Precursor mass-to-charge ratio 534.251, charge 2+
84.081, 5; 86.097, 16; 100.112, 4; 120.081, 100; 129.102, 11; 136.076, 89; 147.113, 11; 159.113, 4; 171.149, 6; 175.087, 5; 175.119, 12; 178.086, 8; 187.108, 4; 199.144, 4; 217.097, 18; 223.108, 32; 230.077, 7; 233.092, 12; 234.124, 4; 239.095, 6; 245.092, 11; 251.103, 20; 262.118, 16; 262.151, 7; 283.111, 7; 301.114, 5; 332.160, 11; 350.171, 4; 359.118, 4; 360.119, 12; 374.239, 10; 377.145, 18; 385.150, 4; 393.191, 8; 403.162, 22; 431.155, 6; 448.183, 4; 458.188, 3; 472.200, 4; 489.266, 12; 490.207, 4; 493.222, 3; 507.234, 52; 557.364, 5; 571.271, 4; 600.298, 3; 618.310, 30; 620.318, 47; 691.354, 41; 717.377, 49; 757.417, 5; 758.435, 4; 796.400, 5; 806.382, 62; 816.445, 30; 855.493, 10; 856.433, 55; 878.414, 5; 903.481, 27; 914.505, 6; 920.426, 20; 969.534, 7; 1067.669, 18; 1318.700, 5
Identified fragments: 175.119 (y1 +R); 262.151 (y2 +S); 393.191 (y3 +M); 507.234 (y4 +N); 620.318 (y5 +I); 691.354 (y6 +A); 806.382 (y7 +D); 920.426 (y8 +N); 262.118 (b2 +FN); 377.145 (b3 +D); 448.183 (b4 +A); 490.207 (y4-NH3); 245.092 (b2-NH3); 360.119 (b3-NH3); 431.155 (b4-NH3); 234.124 (a2); 230.077 (ND internal); 301.114 (NDA internal); 86.097 (immonium L/I); 120.081 (immonium F)
Possible identities: {"FNDAINMSR": 0.99}
Mods: none | Share of listed intensity explained: 43% | Cleavages seen: 8 of 8 | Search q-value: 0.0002 | Taxon: Candidatus Nitrosocaldus | Precursor neutral mass: 1066.487 Da

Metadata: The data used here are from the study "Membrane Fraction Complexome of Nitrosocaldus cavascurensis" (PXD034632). Organism: Candidatus Nitrosocaldus cavascurensis. Sample details: material: cell membrane fraction; medium: freshwater medium with 1 mM ammonium chloride and 1 mM pyruvate; setting: bioreactor batch culture at 68 °C, pH 7.0; extract: n-dodecyl-beta-D-maltoside solubilized membrane proteins, blue-native PAGE gel bands. Digestion of the proteins employed trypsin. Acquired on Q Exactive HF. Charge deconvolution was applied to those fragments whose charge was readable.